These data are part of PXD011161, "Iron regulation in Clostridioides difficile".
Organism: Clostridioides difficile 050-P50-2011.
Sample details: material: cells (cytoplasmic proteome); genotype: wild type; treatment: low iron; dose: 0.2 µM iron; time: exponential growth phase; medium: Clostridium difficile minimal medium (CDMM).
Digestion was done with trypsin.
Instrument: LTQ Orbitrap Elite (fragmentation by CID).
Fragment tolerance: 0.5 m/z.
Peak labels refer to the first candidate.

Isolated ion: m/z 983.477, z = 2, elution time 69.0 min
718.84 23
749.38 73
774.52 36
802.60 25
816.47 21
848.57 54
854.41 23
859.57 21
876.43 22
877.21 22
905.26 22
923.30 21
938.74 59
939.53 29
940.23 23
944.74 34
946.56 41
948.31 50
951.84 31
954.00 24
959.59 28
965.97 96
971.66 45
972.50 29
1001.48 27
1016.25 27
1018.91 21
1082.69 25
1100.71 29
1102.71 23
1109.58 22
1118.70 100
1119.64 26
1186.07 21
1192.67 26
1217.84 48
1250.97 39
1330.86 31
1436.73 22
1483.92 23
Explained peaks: b6 749.38; y7 774.52; b7 848.57; b8-18 959.59; y10-18 1100.71; y10 1118.70; y10 iso1 1119.64; b10 1192.67; y11 1217.84; y12 1330.86; b12 1436.73
Proposed peptide: VFEMELVENTDENGVLK
Confidence in the match: 0.90
Other contenders: nothing close
PTMs: none | Formula: C85H136N20O31S | Matched intensity: 35% | Cleavages seen: 5 of 16 | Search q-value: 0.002 | Precursor neutral mass: 1964.939 Da | Residues the ladder does not order: V1-E5, E8-T10, D11-E12, N13-K17